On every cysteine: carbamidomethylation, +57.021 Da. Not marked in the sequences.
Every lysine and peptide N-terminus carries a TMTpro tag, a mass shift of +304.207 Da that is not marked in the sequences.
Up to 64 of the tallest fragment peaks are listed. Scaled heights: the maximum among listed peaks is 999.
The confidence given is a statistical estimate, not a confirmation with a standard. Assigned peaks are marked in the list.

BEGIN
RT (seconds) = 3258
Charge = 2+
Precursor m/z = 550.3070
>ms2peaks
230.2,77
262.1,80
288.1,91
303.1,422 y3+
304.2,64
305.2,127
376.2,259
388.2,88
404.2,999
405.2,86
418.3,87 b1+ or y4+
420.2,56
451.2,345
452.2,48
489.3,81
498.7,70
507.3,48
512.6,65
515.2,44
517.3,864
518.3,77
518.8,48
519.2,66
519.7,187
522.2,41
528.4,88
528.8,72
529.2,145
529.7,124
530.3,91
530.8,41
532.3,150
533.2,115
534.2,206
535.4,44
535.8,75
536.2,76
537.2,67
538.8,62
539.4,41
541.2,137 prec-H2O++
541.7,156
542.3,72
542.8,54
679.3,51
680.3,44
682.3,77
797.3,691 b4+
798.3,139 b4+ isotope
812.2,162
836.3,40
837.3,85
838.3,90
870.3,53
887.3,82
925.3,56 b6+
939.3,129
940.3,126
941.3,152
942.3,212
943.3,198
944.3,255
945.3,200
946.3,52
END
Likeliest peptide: IYTDAGR 0.90
Modified residues: only the fixed ones; Molecular formula: C42[13C]7H79N11[15N]2O15; Theoretical neutral mass: 1098.5994 Da; Mass error: +0.0 ppm; Cleavages seen: 2 of 6; Source protein: DNA-directed RNA polymerase II subunit RPB2 (POLR2B, P30876); Position in protein: 614-620; Species: Homo sapiens; Order not fixed by the main ion series: I1-D4, A5-G6

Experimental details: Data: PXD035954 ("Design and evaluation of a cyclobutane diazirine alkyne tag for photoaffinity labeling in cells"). The sample was taken from Homo sapiens. The protein sample was treated with trypsin for digestion. Spectra were acquired by CID fragmentation; the instrument was Orbitrap Fusion Lumos. Expect fragment mass errors of up to 0.5 m/z.